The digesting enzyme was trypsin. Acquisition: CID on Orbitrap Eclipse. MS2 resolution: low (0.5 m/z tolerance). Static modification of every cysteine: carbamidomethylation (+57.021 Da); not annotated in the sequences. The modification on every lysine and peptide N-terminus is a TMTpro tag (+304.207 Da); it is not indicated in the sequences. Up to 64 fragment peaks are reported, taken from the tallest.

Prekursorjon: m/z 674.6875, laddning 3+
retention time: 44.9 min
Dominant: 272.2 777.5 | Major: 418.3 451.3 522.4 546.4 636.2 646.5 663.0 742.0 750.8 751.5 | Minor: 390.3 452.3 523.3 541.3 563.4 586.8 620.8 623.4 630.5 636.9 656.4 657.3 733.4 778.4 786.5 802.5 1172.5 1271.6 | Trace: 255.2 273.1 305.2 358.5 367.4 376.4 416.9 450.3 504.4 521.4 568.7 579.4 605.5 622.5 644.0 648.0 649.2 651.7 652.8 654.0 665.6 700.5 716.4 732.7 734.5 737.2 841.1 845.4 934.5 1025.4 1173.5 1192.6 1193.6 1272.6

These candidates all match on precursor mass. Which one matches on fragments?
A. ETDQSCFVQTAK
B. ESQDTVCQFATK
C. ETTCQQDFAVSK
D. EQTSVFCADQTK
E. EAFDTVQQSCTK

Chosen: A (ETDQSCFVQTAK). Matches among the b and y ions: 11 for A, 6 for B, 3 for C, 6 for D and 2 for E.

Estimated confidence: 99%
Fragment ions:
  376.4 y4(2+)
  451.3 y1
  452.3 y1+i
  522.4 y2
  523.3 y2+i
  579.4 y7(2+)
  586.8 b7(2+)
  605.5 y3-H2O
  622.5 a3
  623.4 y3
  636.2 b8(2+)
  700.5 b9(2+)
  733.4 y4-H2O
  742.0 b10-H2O(2+)
  750.8 b10(2+)
  751.5 y4
  777.5 b11-H2O(2+)
  1025.4 b6
  1172.5 b7
  1173.5 b7+i
  1271.6 b8
  1272.6 b8+i